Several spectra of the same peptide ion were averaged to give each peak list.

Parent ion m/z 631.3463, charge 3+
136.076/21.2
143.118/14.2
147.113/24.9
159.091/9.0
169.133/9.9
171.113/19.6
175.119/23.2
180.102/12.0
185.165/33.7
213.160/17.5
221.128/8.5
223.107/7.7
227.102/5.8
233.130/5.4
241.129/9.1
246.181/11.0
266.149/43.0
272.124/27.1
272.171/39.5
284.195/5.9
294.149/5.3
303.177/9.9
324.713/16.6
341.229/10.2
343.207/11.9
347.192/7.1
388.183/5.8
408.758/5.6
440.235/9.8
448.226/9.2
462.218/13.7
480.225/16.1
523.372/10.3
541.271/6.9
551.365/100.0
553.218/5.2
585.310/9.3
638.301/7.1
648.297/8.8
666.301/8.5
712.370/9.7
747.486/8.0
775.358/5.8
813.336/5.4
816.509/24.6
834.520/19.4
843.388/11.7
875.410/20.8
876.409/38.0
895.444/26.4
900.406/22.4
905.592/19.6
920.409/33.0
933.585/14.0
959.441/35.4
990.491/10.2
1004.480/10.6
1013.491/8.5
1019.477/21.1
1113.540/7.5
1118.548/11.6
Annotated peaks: y1 147.113 | y2 294.149 | b6^2 324.713 | b3 341.229 | y6^2 388.183 | b8-H2O^2 408.758 | y8-CH4SO^2 448.226 | y8^2 480.225 | a5 523.372 | b5 551.365 | internal-PSHC[Carbamidomethyl]A 553.218 | y5 638.301 | internal-PSHC[Carbamidomethyl]AL 666.301 | b7 747.486 | y6 775.358 | b8-H2O 816.509 | b8 834.520 | y8-CH4SO 895.444 | a9 905.592 | b9 933.585 | y8 959.441
Candidate: RALPLPVSVPSHC[Carbamidomethyl]ALM[Oxidation]K
Estimated confidence: 0.99
Mods: carbamidomethylation on C13 and oxidation on M16
Formula: C83H142N24O22S2
Calculated monoisotopic mass: 1891.0172 Da
Intensity explained: 38%
Backbone bonds with an ion: 10 of 16
Protein: Malonyl CoA-acyl carrier protein transacylase (fabD, P0AAI9)
Residues: 190-206
Species: Escherichia coli
Order taken from the database: R1-L3, P4-L5, P10-S11, C13-L15

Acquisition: The sample was prepared from Escherichia coli. Fragmentation used: HCD.